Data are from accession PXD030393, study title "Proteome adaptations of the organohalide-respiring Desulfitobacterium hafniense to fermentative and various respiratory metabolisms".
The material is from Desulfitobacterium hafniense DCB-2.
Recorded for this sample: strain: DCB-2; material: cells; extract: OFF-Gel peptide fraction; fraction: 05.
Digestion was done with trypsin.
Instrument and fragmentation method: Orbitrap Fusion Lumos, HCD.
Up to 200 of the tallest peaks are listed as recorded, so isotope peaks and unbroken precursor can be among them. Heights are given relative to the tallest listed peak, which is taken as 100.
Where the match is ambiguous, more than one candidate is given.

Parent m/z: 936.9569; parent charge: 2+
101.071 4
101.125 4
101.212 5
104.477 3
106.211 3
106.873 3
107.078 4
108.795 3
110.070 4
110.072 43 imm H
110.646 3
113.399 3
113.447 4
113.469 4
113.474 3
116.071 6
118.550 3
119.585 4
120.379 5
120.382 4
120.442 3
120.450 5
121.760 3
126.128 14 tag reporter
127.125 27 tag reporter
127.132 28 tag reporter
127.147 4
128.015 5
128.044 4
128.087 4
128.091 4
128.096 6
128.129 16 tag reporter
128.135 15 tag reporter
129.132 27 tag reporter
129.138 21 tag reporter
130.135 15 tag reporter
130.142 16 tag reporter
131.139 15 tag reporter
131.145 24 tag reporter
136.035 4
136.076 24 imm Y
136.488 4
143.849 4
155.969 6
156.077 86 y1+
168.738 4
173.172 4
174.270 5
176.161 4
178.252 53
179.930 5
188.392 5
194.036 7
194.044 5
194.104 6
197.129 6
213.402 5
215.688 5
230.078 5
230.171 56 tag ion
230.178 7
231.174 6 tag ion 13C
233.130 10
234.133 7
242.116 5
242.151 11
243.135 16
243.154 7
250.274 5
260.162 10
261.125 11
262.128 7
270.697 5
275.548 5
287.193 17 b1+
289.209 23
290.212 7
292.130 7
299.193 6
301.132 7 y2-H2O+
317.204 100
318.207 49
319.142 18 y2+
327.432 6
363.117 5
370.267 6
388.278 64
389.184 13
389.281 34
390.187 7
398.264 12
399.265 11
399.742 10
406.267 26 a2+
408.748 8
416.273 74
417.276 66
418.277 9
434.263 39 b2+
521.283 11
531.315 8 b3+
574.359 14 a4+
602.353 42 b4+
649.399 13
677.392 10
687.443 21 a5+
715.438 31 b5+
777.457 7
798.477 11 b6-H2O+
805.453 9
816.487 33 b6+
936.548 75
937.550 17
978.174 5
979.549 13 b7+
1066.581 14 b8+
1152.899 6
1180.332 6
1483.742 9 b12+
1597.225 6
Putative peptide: [TMT6plex]-GFPAITYSTNDSAYH
Reliability: very high, 99%
Runners-up: none
Modified residues: a TMT 6/10/11-plex tag on the N-terminus | Mass error: +5.3 ppm | Backbone bonds with an ion: 11 of 14 | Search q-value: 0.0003 | Species: Desulfitobacterium hafniense | Specificity: one end was not made by the enzyme | Stretches of unproven order: T9-S12